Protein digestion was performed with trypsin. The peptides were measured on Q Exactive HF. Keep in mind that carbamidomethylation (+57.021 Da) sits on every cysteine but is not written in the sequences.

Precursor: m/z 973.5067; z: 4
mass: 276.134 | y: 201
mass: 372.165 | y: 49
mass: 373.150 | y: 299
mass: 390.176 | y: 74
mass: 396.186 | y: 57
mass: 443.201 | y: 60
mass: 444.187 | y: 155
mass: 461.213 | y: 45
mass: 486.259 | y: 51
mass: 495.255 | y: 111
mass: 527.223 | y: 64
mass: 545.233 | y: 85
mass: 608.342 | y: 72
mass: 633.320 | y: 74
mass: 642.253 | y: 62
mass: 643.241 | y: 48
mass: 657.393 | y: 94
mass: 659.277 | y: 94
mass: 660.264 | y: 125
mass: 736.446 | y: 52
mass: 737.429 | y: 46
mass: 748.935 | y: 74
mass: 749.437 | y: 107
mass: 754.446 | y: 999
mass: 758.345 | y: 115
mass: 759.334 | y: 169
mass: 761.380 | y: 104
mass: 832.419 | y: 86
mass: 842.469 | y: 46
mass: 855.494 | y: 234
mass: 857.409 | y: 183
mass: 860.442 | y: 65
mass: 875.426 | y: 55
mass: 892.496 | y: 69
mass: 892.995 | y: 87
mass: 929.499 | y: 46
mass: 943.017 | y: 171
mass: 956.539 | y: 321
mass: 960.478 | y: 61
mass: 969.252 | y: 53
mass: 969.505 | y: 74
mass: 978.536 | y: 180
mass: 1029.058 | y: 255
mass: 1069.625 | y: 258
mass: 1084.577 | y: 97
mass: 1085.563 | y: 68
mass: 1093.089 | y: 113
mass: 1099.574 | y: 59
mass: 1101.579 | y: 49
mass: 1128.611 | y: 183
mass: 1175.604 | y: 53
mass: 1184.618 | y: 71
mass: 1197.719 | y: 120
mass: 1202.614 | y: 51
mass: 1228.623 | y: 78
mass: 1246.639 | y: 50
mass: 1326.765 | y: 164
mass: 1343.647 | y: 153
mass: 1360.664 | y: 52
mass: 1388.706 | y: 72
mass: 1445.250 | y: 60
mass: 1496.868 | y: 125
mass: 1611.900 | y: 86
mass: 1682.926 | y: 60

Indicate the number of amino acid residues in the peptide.
36 residues in total.

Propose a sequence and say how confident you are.
QFNATDVVKLEDFQAQTATTADGIEKLTTPPSNVLK, probability 0.99

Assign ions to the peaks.
b2 at 276.134; b3-H2O at 372.165; b3-NH3 at 373.150; b3 at 390.176; int PPSN at 396.186; b4-H2O at 443.201; b4-NH3 at 444.187; b4 at 461.213; int KLED at 486.259; int PPSNV at 495.255; b5-NH3 at 545.233; int PPSNVL at 608.342; y6 at 657.393; b6-H2O at 659.277; b6-NH3 at 660.264; y14++ at 748.935; y14++ isotope at 749.437; y7 at 754.446; b7-H2O at 758.345; b7-NH3 at 759.334; y8 at 855.494; b8-H2O at 857.409; b8 at 875.426; y17++ at 892.496; y17++ isotope at 892.995; y18++ at 943.017; y9 at 956.539; parent-NH3++++ at 969.252; parent-NH3++++ isotope at 969.505; y19++ at 978.536; y20++ at 1029.058; y10 at 1069.625; y21-NH3++ at 1084.577; y21++ at 1093.089; b10-NH3 at 1099.574; y22++ at 1128.611; y11 at 1197.719; b11-NH3 at 1228.623; y12 at 1326.765; b12-NH3 at 1343.647; b12 at 1360.664; y14 at 1496.868; y15 at 1611.900; y16 at 1682.926

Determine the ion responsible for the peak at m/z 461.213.
The signal at m/z 461.213 is annotated b4: the first 4 residues (QFNA), charge 1+.

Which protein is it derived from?
Phosphoglucomutase (IGS65_002860, A0AAX1K4R5), residues 486 to 521.

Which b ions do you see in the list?
b2, b3, b4, b8 and b12.

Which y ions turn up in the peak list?
y6, y7, y8, y9, y10, y11, y12, y14, y15, y16, y17, y18, y19, y20, y21 and y22.